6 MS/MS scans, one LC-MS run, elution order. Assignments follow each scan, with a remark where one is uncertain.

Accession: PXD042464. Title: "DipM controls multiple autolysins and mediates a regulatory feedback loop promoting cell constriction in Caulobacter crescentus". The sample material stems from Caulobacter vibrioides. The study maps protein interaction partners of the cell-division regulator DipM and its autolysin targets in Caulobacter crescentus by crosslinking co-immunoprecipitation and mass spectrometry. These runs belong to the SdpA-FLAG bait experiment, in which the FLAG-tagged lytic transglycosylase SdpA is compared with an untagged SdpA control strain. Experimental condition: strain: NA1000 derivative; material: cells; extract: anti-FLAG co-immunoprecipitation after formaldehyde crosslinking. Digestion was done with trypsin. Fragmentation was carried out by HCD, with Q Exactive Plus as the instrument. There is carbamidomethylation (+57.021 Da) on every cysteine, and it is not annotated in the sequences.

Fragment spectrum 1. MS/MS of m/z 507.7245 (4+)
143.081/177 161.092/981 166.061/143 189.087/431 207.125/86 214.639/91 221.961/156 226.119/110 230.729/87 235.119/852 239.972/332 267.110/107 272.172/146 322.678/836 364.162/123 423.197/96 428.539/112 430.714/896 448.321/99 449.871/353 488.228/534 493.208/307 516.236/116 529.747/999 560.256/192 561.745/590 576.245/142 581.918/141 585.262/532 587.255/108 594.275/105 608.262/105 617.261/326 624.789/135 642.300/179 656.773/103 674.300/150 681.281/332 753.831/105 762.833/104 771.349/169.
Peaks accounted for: 529.747 (y9-CH4SO++) | 161.092 (a2+) | 430.714 (y7++) | 235.119 (int(PH)) | 322.678 (y5++) | 561.745 (y9++) | 488.228 (y8++) | 189.087 (b2+) | 449.871 (y11+++) | 681.281 (b6+) | 617.261 (y10-NH3++) | 642.300 (y11-CH4SO++) | 674.300 (y11++) | 272.172 (y2+) | 364.162 (int(PHE)) | 226.119 (int(PQ)) | 267.110 (int(HE)) | 423.197 (b4+) | 214.639 (y3++) | 207.125 (int(PH-CO))
Candidate peptides:
#1 TSPHEEPQM[+15.9949]DTDSERPR (0.99)

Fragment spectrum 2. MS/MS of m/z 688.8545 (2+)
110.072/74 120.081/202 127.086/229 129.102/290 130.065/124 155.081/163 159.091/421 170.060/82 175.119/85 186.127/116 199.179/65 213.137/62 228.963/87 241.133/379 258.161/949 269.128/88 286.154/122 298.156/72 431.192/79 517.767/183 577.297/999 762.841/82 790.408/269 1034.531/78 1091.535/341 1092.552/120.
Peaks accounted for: 577.297 (y5+) | 258.161 (a2+) | 159.091 (imm W) | 129.102 (y1-H2O+) | 790.408 (y8+) | 127.086 (int(GP-CO)) | 120.081 (imm F) | 517.767 (y10++) | 155.081 (int(GP)) | 286.154 (b2+) | 431.192 (int(PAFD)) | 1034.531 (y10+)
Candidate peptides:
#1 WVGPFGGVPAFDK (0.90)

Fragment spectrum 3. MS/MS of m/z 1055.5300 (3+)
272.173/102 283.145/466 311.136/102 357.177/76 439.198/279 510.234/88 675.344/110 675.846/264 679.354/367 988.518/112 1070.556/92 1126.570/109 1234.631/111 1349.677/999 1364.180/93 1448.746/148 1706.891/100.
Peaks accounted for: 1349.677 (y11+) | 283.145 (a2+) | 679.354 (y5+) | 439.198 (b3+) | 1448.746 (y12+) | 1234.631 (y10-H2O+) | 675.344 (y11++) | 272.173 (y2+) | 311.136 (b2+) | 510.234 (b4+) | 357.177 (int(VQE))
Candidate peptides:
#1 FYQASTSELYGLVQEVPQSEKTPFYPR (0.90)

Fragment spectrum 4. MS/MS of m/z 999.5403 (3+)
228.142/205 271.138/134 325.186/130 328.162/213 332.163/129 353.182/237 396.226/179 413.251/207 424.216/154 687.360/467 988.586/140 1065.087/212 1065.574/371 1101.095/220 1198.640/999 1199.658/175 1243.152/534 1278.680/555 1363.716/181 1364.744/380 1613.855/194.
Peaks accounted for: 1198.640 (y11+) | 1278.680 (y25++) | 1243.152 (y24++) | 687.360 (y6+) | 328.162 (b4+) | 1065.087 (y20++) | 1613.855 (y15+) | 1363.716 (y27++) | 424.216 (b5-NH3+) | 271.138 (b3+)
Candidate peptides:
#1 AAQGLAGDLASTTLLATDKPVLMAPAMNVR (0.90)

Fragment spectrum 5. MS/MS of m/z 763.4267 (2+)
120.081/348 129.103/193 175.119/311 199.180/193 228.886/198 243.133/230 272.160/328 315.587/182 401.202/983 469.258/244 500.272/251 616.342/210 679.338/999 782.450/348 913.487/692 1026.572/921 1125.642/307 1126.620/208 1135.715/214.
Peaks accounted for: 401.202 (b4+) | 1026.572 (y10+) | 913.487 (y9+) | 782.450 (y8+) | 272.160 (b3+) | 1125.642 (y11+) | 500.272 (b5+) | 469.258 (y5+) | 243.133 (int(LE)) | 129.103 (y1-H2O+)
Candidate peptides:
#1 SALEVIMTVLHAGGK (0.90)

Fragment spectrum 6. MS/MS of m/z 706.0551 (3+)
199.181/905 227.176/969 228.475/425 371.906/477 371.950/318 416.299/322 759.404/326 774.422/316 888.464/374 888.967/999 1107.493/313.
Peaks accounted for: 227.176 (b2+) | 199.181 (a2+) | 888.464 (y16++) | 416.299 (y3+) | 774.422 (y14++)
Candidate peptides:
#1 ILNPMGASDAIEFLLDKLR (0.60)
#2 other (0.40)